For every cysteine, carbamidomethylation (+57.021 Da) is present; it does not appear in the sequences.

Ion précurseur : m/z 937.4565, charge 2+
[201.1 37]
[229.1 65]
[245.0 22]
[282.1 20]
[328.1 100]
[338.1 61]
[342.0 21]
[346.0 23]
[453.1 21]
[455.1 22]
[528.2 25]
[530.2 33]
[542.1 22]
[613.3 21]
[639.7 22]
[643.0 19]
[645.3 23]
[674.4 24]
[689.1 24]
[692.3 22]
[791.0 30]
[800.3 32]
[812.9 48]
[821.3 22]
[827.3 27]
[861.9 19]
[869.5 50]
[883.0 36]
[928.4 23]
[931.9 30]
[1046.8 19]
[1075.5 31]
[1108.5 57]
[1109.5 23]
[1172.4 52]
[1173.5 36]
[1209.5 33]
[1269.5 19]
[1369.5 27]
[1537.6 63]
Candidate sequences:
#1 EVVLCTPFTALDFM[+15.9949]SK (0.99)
Molecular formula: C84H132N18O26S2; Monoisotopic mass: 1872.9002 Da; Error: -0.9 ppm; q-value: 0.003; Protein match: Triosephosphate isomerase (tpiA, Q115Y7); Residues the ladder does not order: E1-V2, L4-T6, F8-T9, A10-L11, F13-K16
Fragment ions:
a2: 201.1
b2: 229.1
b3: 328.1
y4: 528.2
y5: 643.0
a6: 674.4
y7: 827.3
y9: 1075.5
y10: 1172.4
y10 M+1: 1173.5

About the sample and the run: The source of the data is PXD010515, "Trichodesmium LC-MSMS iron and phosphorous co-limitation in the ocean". The sample was obtained from Trichodesmium erythraeum IMS101. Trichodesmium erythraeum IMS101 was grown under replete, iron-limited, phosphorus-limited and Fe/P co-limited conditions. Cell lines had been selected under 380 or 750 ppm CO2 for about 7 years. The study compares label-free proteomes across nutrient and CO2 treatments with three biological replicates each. Experimental condition: strain: IMS101. Protease: trypsin. MS used: Orbitrap Fusion. The fragment scans are low resolution (about ±0.5 m/z).